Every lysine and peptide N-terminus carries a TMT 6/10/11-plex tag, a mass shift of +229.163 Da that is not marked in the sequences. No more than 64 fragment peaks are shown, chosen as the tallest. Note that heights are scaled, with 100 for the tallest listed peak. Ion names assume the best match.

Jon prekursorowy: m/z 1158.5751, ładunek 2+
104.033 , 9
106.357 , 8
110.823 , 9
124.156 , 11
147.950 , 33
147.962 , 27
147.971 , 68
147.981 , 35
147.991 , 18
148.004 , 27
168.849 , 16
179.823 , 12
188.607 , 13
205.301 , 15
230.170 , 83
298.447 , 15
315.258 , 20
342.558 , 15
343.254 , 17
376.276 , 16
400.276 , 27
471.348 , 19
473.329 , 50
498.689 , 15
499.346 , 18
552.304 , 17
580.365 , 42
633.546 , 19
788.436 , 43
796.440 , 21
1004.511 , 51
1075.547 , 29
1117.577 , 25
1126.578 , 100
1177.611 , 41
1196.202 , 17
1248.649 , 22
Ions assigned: 376.276 y1 +K; 580.365 y3 +GF; 796.440 y5 +SE; 343.254 b1 +I; 400.276 b2 +G; 499.346 b3 +V; 788.436 b6 +SSD; 1004.511 b8 +SE; 1075.547 b9 +A; 1177.611 y9-CH4SO; 1248.649 y10-CH4SO; 315.258 a1; 471.348 a3; 1126.578 precursor-CH4SO 2+; 230.170 cleaved tag
Proposed peptide: IGVSSDSEAPNSM[Oxidation]SEGFK, 0.99
Calculated mass: 2315.1357 Da | Precursor mass error: -0.0 ppm | Intensity explained: 54% | Neutral mass: 2315.136 Da | Residues whose order the peaks leave open: S4-D6, S7-E8, P10-M13, S14-E15, G16-F17

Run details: Species: Canis lupus familiaris. APEX2 biotin-phenol labelling, SP3 digestion with trypsin, TMT10plex labelling, high-pH fractionation into 6 fractions, nanoLC on Orbitrap Fusion Lumos, data-dependent acquisition. Recorded for this sample: strain: MDCK-II. Proteins were cut into peptides with trypsin. The instrument used was Orbitrap Fusion Lumos.